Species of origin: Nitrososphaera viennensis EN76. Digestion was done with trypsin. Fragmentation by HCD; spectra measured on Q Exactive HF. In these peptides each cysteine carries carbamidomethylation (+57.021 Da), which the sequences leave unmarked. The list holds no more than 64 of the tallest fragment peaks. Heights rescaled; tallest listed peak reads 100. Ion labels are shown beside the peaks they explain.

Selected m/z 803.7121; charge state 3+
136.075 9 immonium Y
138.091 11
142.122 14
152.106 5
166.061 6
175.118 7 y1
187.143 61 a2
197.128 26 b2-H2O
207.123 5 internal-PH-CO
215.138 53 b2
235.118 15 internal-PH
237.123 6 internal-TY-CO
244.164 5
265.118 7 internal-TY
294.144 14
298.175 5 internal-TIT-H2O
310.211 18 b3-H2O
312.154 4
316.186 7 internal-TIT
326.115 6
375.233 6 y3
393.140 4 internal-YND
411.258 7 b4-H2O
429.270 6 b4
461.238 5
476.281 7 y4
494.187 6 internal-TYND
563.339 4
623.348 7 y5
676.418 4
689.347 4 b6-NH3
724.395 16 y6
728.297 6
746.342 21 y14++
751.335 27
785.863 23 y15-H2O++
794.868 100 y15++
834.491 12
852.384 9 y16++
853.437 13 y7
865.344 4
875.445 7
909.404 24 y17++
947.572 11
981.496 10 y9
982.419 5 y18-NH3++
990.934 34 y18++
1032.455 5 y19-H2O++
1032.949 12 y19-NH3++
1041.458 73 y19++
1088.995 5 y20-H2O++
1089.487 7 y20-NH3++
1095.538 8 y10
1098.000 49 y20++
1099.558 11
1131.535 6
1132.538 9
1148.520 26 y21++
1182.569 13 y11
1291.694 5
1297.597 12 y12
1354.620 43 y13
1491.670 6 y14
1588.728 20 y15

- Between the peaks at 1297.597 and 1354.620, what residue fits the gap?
  The separation is 57.023, consistent with glycine (G) at residue mass 57.021.

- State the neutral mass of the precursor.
  The m/z less the proton mass (1.00728), all multiplied by 3, is 2408.114 Da.

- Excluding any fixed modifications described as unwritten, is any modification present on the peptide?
  None to report.

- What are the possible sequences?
  ITITYNDPHGDSNGAETFTSIR
Confidence in the match: firm, 99%

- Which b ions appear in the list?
  b2 and b4.

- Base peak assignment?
  The ion observed at m/z 794.868 is y15++. It represents the last 15 residues (PHGDSNGAETFTSIR), charge 2+.

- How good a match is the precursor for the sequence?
  The deviation from the calculated m/z of 803.7154 is -4.1 ppm.